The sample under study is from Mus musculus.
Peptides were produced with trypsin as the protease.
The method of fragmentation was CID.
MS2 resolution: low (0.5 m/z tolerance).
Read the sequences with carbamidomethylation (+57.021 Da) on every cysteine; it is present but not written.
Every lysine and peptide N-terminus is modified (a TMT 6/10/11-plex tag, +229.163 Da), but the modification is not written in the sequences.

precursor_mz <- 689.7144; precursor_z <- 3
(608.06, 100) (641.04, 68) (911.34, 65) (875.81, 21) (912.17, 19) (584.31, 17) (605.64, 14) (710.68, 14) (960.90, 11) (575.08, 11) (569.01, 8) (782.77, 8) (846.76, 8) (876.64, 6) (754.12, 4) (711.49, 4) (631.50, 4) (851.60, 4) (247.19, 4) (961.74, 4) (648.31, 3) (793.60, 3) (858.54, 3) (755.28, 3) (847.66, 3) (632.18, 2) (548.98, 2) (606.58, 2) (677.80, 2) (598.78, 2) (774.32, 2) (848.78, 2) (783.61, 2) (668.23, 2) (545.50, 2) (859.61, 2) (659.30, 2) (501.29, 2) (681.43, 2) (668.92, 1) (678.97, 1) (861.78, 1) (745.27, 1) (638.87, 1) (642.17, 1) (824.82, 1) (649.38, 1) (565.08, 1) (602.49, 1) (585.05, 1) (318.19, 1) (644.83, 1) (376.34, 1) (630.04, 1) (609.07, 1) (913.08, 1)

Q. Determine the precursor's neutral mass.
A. Using (m/z − 1.00728) × 3, the mass is 2066.121 Da.

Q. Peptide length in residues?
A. 14 residues in total.

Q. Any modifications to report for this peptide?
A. Nope.

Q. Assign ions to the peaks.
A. {"y2+": 247.19, "y6+": 648.31, "y8+": 858.54, "b5++": 548.98, "b6++": 605.64, "b8++": 710.68, "b9++": 754.12, "b10++": 782.77, "b11++": 875.81, "b11+++": 584.31, "b12++": 911.34, "b12+++": 608.06, "b13++": 960.90, "b13+++": 641.04, "y6+ iso1": 649.38, "y8+ iso1": 859.61}

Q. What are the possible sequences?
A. HKQEDIPISGWAVE
Match confidence: firm
Other candidates: n/a

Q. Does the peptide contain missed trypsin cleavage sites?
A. 1 altogether: after K2.

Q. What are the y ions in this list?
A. y2, y6 and y8.

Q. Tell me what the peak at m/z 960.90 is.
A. Peak at m/z 960.90, assigned b13++: the first 13 residues (HKQEDIPISGWAV), charge 2+.

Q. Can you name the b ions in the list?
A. b5, b6, b8, b9, b10, b11, b12 and b13.